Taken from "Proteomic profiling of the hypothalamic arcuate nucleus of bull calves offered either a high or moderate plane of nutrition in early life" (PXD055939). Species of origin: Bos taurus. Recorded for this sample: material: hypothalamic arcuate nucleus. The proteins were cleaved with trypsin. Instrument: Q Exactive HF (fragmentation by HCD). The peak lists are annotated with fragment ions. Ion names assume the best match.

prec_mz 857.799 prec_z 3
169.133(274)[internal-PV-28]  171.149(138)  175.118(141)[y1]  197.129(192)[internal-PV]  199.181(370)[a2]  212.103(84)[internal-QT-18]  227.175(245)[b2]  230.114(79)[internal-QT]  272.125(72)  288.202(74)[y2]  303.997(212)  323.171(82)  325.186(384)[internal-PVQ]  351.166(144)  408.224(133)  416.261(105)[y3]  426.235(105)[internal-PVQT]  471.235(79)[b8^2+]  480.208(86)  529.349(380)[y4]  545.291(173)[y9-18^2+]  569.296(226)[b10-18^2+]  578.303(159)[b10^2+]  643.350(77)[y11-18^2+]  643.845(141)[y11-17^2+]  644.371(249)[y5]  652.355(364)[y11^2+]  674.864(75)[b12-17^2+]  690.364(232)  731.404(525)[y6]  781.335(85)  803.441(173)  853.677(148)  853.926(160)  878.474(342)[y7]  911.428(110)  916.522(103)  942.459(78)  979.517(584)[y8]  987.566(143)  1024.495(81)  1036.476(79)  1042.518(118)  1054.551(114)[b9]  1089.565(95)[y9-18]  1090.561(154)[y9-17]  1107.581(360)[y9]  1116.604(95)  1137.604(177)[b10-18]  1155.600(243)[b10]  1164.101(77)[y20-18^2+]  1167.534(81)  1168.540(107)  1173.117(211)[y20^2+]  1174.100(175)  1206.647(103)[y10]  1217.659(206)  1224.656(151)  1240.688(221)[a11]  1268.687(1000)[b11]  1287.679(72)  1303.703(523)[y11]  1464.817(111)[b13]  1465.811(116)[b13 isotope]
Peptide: LLEGEENRITIPVQTFSN(deam)LQIR, 0.99
PTMs: deamidation on N18 | Formula: C113H187N31O37 | Calculated monoisotopic mass: 2570.3704 Da | Matched intensity: 73% | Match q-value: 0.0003 | Protein match: Glial fibrillary acidic protein (GFAP, Q28115) | Position in protein: 365-386 | Protein's organism: Bos taurus